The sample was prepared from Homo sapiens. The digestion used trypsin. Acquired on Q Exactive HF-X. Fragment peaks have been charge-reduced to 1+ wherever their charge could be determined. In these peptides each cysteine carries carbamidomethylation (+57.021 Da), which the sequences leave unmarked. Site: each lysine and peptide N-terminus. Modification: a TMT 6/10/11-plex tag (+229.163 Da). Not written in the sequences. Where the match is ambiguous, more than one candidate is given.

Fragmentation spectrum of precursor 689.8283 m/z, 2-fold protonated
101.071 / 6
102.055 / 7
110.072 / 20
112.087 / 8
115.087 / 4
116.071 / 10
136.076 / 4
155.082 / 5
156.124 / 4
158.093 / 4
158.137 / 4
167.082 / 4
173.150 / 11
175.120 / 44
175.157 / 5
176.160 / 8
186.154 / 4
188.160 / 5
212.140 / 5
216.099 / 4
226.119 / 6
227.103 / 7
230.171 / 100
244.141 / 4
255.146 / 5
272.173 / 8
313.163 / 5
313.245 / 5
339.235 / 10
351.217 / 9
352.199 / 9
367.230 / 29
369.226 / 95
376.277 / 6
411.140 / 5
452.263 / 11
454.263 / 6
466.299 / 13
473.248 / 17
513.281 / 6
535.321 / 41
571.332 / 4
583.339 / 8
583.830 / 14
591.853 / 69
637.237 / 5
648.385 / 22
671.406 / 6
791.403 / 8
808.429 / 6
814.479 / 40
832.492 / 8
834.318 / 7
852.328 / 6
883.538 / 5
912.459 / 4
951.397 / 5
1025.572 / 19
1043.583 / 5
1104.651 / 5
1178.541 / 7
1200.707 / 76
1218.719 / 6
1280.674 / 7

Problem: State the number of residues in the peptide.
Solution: Residue count: 9.

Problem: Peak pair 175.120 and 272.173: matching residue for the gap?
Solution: That is a gap of 97.053, so it matches proline (P) (residue mass 97.053).

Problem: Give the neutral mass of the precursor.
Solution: It is 1377.642 Da, since (m/z − 1.00728) × 2 gives that value.

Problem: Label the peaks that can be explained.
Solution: H immonium at 110.072; R-NH3 immonium at 112.087; y1-NH3 at 158.093; y1 at 175.120; whole tag at 230.171; y2-NH3 at 255.146; y2 at 272.173; a1 at 339.235; y3-H2O at 351.217; y3-NH3 at 352.199; b1 at 367.230; y3 at 369.226; y4-H3PO4 at 452.263; b2 at 466.299; b3-H3PO4 at 535.321; y6-H3PO4 at 648.385; b6-H3PO4 at 912.459

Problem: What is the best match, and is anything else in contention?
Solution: HVS(+79.97)PVT(+79.97)PPR
Reliability: 0.99
Runners-up: n/a

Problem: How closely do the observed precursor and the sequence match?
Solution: The calculated m/z comes out at 689.8278, for an error of +0.8 ppm.

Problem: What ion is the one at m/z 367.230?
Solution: The m/z 367.230 peak is b1, meaning the first residue (H), charge 1+.

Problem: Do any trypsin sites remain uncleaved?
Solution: No.